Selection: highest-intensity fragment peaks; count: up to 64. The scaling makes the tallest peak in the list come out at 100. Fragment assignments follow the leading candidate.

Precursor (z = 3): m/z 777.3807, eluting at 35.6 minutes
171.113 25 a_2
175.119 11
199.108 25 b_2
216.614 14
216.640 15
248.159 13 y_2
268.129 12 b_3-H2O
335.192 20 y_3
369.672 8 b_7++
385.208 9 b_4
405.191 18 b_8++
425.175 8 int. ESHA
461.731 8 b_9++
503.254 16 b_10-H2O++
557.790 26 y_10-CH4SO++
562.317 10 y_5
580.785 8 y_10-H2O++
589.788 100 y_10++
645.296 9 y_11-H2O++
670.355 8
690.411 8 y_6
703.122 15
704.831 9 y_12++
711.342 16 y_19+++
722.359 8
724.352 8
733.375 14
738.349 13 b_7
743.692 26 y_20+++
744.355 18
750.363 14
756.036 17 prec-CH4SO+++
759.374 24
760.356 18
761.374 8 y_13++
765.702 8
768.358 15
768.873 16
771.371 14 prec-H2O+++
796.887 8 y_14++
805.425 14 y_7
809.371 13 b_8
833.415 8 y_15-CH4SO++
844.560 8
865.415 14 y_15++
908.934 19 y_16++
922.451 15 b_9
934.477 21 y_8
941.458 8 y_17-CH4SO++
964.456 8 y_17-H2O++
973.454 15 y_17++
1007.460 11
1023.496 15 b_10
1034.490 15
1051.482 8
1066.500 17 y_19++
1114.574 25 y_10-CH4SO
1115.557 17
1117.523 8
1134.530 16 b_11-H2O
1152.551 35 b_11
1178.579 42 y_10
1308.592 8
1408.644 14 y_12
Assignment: TPSVESHALTEPM(+15.99)EDKNISTK [99%]
PTMs: oxidation on M13
Elemental formula: C97H160N26O38S
Theoretical neutral mass: 2329.1108 Da
Mass error: +4.1 ppm
Intensity explained: 72%
Bonds covered: 16 of 20
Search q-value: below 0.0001
Observed mass: 2329.120 Da

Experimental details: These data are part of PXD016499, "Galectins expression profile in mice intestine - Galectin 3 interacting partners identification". The sample analysed here came from Mus musculus. Conditions of this sample: strain: C57BL/6; material: jejunum enterocytes. The peptides result from digestion with trypsin. Which fragmentation method? HCD.